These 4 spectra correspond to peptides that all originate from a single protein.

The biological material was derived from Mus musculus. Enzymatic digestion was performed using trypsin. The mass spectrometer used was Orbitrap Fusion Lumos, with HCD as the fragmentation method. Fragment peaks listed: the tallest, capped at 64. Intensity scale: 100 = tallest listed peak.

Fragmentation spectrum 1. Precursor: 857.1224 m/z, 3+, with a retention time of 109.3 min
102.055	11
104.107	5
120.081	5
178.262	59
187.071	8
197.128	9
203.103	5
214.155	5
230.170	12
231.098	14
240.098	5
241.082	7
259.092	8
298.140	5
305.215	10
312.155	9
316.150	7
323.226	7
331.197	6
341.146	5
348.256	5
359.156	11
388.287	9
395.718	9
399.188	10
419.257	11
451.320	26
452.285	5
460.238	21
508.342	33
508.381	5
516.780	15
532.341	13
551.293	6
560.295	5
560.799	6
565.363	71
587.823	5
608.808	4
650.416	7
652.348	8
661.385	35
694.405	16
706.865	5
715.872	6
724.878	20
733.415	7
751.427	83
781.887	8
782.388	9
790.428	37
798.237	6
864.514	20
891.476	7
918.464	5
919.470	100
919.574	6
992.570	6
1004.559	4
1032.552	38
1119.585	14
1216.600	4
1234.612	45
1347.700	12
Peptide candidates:
#1 [TMTpro]-NLQ[Deamidated]EEISDLTEQLGEGGK[TMTpro] | 99%
Fragment annotation: [(102.055, "imm E"), (187.071, "int GE"), (203.103, "int TE-CO"), (231.098, "int TE"), (241.082, "int Q[Deamidated]E-H2O"), (259.092, "int Q[Deamidated]E"), (298.140, "int ISD-H2O"), (305.215, "intact tag"), (316.150, "int ISD"), (341.146, "int TEQ-H2O"), (359.156, "int TEQ"), (419.257, "b1"), (451.320, "y1"), (508.342, "y2"), (532.341, "b2"), (565.363, "y3"), (661.385, "b3"), (694.405, "y4"), (733.415, "y5-H2O"), (751.427, "y5"), (790.428, "b4"), (864.514, "y6"), (891.476, "a5"), (919.470, "b5"), (992.570, "y7"), (1004.559, "a6"), (1032.552, "b6"), (1119.585, "b7"), (1216.600, "b8-H2O"), (1234.612, "b8"), (1347.700, "b9")]

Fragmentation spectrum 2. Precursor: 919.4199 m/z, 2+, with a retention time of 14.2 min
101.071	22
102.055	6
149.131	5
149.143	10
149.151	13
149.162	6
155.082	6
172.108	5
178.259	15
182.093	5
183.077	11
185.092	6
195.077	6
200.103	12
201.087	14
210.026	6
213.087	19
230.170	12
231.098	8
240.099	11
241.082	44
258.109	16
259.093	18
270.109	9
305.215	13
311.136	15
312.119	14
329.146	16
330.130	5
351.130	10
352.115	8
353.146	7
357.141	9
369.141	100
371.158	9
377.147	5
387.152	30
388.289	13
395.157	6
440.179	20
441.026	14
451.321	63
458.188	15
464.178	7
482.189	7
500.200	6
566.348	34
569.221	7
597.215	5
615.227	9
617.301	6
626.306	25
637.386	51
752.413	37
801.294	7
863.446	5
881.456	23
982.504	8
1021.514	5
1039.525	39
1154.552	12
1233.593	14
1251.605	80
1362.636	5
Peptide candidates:
#1 EEQAEPDGTEDADK[TMTpro] | 99%
Fragment annotation: [(101.071, "imm Q"), (102.055, "a1"), (172.108, "int QA-CO"), (183.077, "int AE-H2O"), (185.092, "int PD-CO"), (200.103, "int QA"), (201.087, "int AE"), (213.087, "int PD"), (231.098, "a2"), (240.099, "int EQ-H2O"), (241.082, "b2-H2O"), (258.109, "int EQ"), (259.093, "b2"), (270.109, "int PDG"), (305.215, "intact tag"), (311.136, "int EQA-H2O"), (329.146, "int EQA"), (369.141, "b3-H2O"), (371.158, "int PDGT"), (387.152, "b3"), (440.179, "b4-H2O"), (451.321, "y1"), (458.188, "b4"), (500.200, "int PDGTE"), (566.348, "y2"), (569.221, "b5-H2O"), (615.227, "int PDGTED"), (617.301, "y9-H2O^2"), (626.306, "y9^2"), (637.386, "y3"), (752.413, "y4"), (863.446, "y5-H2O"), (881.456, "y5"), (982.504, "y6"), (1021.514, "y7-H2O"), (1039.525, "y7"), (1154.552, "y8"), (1233.593, "y9-H2O"), (1251.605, "y9"), (1362.636, "y10-H2O")]

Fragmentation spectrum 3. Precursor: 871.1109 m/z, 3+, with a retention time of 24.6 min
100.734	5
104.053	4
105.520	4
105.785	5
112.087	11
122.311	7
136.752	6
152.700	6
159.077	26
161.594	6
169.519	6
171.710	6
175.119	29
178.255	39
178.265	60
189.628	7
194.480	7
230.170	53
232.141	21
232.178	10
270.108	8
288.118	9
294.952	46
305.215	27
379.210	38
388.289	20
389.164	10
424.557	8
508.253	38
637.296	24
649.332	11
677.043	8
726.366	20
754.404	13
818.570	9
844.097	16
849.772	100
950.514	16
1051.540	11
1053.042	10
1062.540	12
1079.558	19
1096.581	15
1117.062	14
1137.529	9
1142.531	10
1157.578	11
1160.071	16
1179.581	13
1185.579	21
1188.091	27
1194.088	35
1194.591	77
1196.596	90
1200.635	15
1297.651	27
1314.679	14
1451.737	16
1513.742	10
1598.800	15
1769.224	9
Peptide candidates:
#1 SAETEK[TMTpro]EM[Oxidation]ANMK[TMTpro]EEFGR | 90%
Fragment annotation: [(104.053, "imm M"), (112.087, "imm R-NH3"), (159.077, "b2"), (175.119, "y1"), (232.141, "y2"), (270.108, "b3-H2O"), (288.118, "b3"), (305.215, "intact tag"), (379.210, "y3"), (389.164, "b4"), (508.253, "y4"), (637.296, "y5"), (649.332, "y8-NH3^2"), (849.772, "precursor-CH4SO^3"), (950.514, "b6"), (1062.540, "b7-NH3"), (1079.558, "b7"), (1117.062, "b14^2"), (1200.635, "y7"), (1314.679, "y8")]

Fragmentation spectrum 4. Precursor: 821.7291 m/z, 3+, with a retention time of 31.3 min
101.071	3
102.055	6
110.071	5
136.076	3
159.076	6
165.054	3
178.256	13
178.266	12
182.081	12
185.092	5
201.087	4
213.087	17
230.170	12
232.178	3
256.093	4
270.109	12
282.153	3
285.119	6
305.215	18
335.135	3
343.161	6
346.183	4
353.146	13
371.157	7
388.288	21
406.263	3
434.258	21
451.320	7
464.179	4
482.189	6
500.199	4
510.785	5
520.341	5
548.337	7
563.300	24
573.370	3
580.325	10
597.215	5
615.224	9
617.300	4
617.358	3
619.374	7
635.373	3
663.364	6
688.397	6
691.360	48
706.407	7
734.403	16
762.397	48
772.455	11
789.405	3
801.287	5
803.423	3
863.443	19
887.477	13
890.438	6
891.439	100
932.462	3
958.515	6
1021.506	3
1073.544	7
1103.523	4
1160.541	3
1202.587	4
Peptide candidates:
#1 [TMTpro]-EEQAEPDGTEDADK[TMTpro]SAY | 99%
Fragment annotation: [(101.071, "imm Q"), (102.055, "imm E"), (136.076, "imm Y"), (159.076, "int GT"), (182.081, "y1"), (185.092, "int PD-CO"), (201.087, "int AE"), (213.087, "int PD"), (270.109, "int PDG"), (305.215, "intact tag"), (371.157, "int PDGT"), (406.263, "a1"), (434.258, "b1"), (500.199, "int PDGTE"), (520.341, "int K[TMTpro]S"), (548.337, "int DK[TMTpro]"), (563.300, "b2"), (615.224, "int PDGTED"), (617.358, "int DK[TMTpro]S-H2O"), (619.374, "int ADK[TMTpro]"), (635.373, "int DK[TMTpro]S"), (663.364, "a3"), (691.360, "b3"), (706.407, "int ADK[TMTpro]S"), (734.403, "a4"), (762.397, "b4"), (772.455, "y4"), (863.443, "a5"), (887.477, "y5"), (891.439, "b5"), (958.515, "y6"), (1073.544, "y7"), (1103.523, "b7"), (1160.541, "b8"), (1202.587, "y8")]

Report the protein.
Myosin-6 (Myh6, Q02566).